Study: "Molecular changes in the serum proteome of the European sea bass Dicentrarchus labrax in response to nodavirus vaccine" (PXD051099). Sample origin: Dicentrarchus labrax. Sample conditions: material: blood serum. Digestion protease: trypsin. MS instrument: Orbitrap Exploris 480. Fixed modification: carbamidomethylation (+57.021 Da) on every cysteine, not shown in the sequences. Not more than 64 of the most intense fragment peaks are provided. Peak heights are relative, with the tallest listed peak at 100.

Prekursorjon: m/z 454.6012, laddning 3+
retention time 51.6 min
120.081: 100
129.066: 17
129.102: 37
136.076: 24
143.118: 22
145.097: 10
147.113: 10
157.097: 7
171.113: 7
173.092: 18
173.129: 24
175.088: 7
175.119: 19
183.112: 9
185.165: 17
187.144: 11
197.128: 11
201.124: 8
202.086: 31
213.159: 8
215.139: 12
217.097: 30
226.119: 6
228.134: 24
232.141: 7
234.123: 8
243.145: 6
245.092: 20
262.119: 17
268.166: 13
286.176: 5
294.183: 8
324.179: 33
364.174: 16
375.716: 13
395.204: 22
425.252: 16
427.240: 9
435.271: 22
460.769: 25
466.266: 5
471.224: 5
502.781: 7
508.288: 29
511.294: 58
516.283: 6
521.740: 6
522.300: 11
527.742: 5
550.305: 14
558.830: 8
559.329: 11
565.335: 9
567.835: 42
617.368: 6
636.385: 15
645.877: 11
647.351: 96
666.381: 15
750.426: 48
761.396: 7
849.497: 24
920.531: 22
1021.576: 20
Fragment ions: y9^2+ 511.294; y6 750.426; y10^2+ 567.835; y4 508.288; y8^2+ 460.769; immonium Y 136.076; y7 849.497; b3 228.134; y8 920.531; y3 395.204; y9 1021.576; y1 175.119; b2 129.066; y7^2+ 425.252; y5 636.385; internal-LTA-H2O 268.166; y6^2+ 375.716; y12^2+ 645.877; y10-H2O^2+ isotope 559.329; y10-H2O^2+ 558.830; y2 232.141; y9-NH3^2+ 502.781; y11^2+ 617.368; internal-LTA 286.176
Likeliest peptide: AGVLTAVNKLYGR (99%)
Chemical formula: C61H104N18O17
Calculated monoisotopic mass: 1360.7827 Da
Matched intensity: 41%
From protein: Zgc:153704 (A0A8P4GUE9)
Taxon: Dicentrarchus labrax